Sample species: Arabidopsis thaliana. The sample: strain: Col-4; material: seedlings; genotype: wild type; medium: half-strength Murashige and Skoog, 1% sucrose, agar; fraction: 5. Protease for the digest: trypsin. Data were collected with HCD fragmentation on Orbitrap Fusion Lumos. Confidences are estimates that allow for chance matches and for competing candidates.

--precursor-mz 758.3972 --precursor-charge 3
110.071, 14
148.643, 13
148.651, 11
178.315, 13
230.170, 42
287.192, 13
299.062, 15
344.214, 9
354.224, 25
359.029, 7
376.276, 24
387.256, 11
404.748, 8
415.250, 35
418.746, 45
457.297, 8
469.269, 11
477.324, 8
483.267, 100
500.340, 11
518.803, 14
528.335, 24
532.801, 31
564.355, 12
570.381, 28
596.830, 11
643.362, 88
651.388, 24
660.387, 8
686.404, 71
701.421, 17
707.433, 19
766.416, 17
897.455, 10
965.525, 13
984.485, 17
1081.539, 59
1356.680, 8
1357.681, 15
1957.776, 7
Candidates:
1) (tmt)-GLGLHEEVQPSMDSSTK(tmt) (strong, 90%)
Mods: a TMT 6/10/11-plex tag on the N-terminus and a TMT 6/10/11-plex tag on K17 | Formula: C91[13C]8H163N23[15N]2O33S | Monoisotopic mass: 2272.1775 Da | Error: -3.4 ppm | Intensity explained: 57% | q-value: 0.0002 | Residues the ladder does not order: L2-G3
Labelled peaks: 376.28 -> y1, 477.32 -> y2, 564.36 -> y3, 651.39 -> y4, 766.42 -> y5, 897.46 -> y6, 984.49 -> y7, 1081.54 -> y8, 287.19 -> b1, 457.30 -> b3, 570.38 -> b4, 707.43 -> b5, 354.22 -> b5 2+, 418.75 -> b6 2+, 965.53 -> b7, 483.27 -> b7 2+, 532.80 -> b8 2+, 596.83 -> b9 2+, 110.07 -> Imm-H, 230.17 -> tag ion